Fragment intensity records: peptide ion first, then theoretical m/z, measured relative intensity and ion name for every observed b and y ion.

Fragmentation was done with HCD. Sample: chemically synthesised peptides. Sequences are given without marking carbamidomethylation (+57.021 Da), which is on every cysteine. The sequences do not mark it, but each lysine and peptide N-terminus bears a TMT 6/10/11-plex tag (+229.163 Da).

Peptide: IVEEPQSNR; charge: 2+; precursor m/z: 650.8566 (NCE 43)
175.119	629	y1
289.162	110	y2
343.254	719	b1
376.194	80	y3
442.323	430	b2
571.365	719	b3
601.305	999	y5
700.408	799	b4
730.348	240	y6
797.461	60	b5
859.390	90	y7
925.519	50	b6
958.459	270	y8
1126.594	150	b8

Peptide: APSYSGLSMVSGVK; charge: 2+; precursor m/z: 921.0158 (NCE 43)
301.207	999	b1
376.276	659	y1
398.260	70	b2
475.344	120	y2
485.292	180	b3
532.366	270	y3
619.398	390	y4
648.355	140	b4
718.466	140	y5
735.387	90	b5
792.409	180	b6
849.507	60	y6
905.493	110	b7
936.539	120	y7
992.525	160	b8
1106.644	30	y9
1123.566	60	b9
1193.676	50	y10
1222.634	40	b10
1540.824	20	y13

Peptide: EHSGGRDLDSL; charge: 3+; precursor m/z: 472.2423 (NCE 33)
110.071	80	Imm-H
132.102	240	y1
219.134	160	y2
248.639	200	b2^2
292.156	70	b3^2
320.666	20	b4^2
359.213	180	b1
427.228	20	b6^2
460.228	50	y9^2
484.741	140	b7^2
496.272	140	b2
541.283	50	b8^2
598.797	999	b9^2
642.312	370	b10^2
775.394	20	y7
832.416	70	y8
919.448	50	y9

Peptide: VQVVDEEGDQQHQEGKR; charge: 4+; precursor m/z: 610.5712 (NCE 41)
175.119	90	y1
295.203	40	y3^2
328.524	10	y6^3
329.239	270	b1
359.724	20	y4^2
423.753	60	y5^2
457.297	999	b2
492.283	170	y6^2
556.366	599	b3
589.398	70	y3
620.341	160	y8^2
655.434	100	b4
677.855	40	y9^2
706.366	160	y10^2
718.441	30	y4
770.461	210	b5
770.887	60	y11^2
835.408	30	y12^2
846.500	30	y5
892.922	40	y13^2
899.504	50	b6
983.558	30	y6
1085.568	10	b8

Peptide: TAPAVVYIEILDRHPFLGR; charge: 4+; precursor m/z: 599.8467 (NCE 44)
175.119	200	y1
232.140	50	y2
295.176	20	y5^2
331.218	170	b1
345.224	60	y3
363.706	10	y6^2
402.255	559	b2
441.756	250	y7^2
492.293	80	y4
499.308	90	b3
555.812	40	y9^2
570.345	999	b4
589.346	330	y5
612.354	120	y10^2
669.413	639	b5
676.875	120	y11^2
726.405	180	y6
733.417	120	y12^2
768.482	230	b6
814.949	120	y13^2
864.483	40	y14^2
882.506	10	y7
931.545	40	b7

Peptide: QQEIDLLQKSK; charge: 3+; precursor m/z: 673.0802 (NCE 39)
358.229	879	b1
376.276	420	y1
410.786	190	y3^2
463.308	699	y2
474.816	300	y4^2
486.287	360	b2
531.358	270	y5^2
587.900	999	y6^2
615.330	679	b3
645.413	190	y7^2
701.955	180	y8^2
728.414	180	b4
766.477	110	y9^2
777.966	110	b9^2
820.566	220	y3
830.506	320	y10^2
843.441	939	b5
948.624	190	y4
956.525	250	b6
1061.708	100	y5
1069.609	140	b7
1174.792	40	y6
1197.668	70	b8
1289.819	50	y7

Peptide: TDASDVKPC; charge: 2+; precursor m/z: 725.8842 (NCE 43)
179.048	90	y1
276.101	190	y2
331.218	120	b1
446.245	500	b2
517.282	110	b3
588.337	90	b7^2
604.314	90	b4
633.359	70	y3
719.341	999	b5
732.428	70	y4
818.409	200	b6
847.455	20	y5
934.487	20	y6
1005.524	20	y7
1120.551	10	y8

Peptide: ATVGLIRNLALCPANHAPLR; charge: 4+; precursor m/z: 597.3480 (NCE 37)
175.119	210	y1
288.203	10	y2
297.180	190	y5^2
301.207	40	b1
354.201	70	y6^2
385.256	460	y3
389.720	20	y7^2
402.255	30	b2
438.246	200	y8^2
456.293	480	y4
470.811	50	b7^2
501.323	30	b3
518.261	40	y9^2
527.832	160	b8^2
558.345	80	b4
584.374	280	b9^2
593.352	619	y5
619.893	959	b10^2
629.356	80	y17^3
644.366	70	b16^3
668.045	30	b17^3
671.429	80	b5
676.435	999	b11^2
707.395	340	y6
756.450	589	b12^2
778.432	90	y7
784.513	20	b6
804.977	20	b13^2
840.495	140	b14^2
858.478	70	y15^2
875.485	270	y8
897.516	210	b15^2
1035.515	30	y9
1238.778	10	b10
1351.862	20	b11